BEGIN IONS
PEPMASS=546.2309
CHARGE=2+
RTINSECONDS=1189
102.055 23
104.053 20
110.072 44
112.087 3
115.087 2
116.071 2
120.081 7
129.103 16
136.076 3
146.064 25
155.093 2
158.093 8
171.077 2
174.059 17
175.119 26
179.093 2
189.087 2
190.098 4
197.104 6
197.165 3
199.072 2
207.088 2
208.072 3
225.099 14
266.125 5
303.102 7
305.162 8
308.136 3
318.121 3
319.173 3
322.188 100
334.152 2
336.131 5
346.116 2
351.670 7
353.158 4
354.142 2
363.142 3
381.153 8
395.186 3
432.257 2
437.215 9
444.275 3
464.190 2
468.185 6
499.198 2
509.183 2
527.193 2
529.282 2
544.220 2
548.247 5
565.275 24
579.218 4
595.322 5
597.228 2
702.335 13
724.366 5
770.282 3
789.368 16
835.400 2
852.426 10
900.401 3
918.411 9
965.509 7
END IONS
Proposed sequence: (+42.01)-MESHQDFR, probability 99%
PTMs: acetylation on the N-terminus
Error: -2.7 ppm
Explained intensity: 81%
Taxon: Homo sapiens
Observed mass: 1090.447 Da
Residues whose order the peaks leave open: none
Fragment assignments: 175.12 -> y1 +R | 322.19 -> y2 +F | 437.22 -> y3 +D | 565.28 -> y4 +Q | 702.34 -> y5 +H | 351.67 -> y5^2 | 789.37 -> y6 +S | 395.19 -> y6^2 | 918.41 -> y7 +E | 174.06 -> b1 +(+42.01)-M | 303.10 -> b2 +E | 527.19 -> b4 +SH | 770.28 -> b6 +QD | 158.09 -> y1-NH3 | 305.16 -> y2-NH3 | 548.25 -> y4-NH3 | 900.40 -> y7-H2O | 509.18 -> b4-H2O | 146.06 -> a1 | 499.20 -> a4 | 197.10 -> int(SH-CO) | 207.09 -> int(SH-H2O) | 225.10 -> int(SH) | 266.13 -> int(HQ) | 336.13 -> int(ESH-H2O) | 353.16 -> int(SHQ) | 354.14 -> int(ESH) | 381.15 -> int(HQD) | 468.19 -> int(SHQD) | 102.06 -> immonium E | 104.05 -> immonium M | 110.07 -> immonium H | 112.09 -> immonium R-NH3 | 120.08 -> immonium F

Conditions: Organism: Homo sapiens. Experimental condition: clinical group: histologically normal; time: adult; material: monocytes; extract: basic reversed-phase peptide fractionation; method: basic reversed-phase fractionation, LTQ Orbitrap Velos; fraction: 10. Peptides were fragmented with HCD.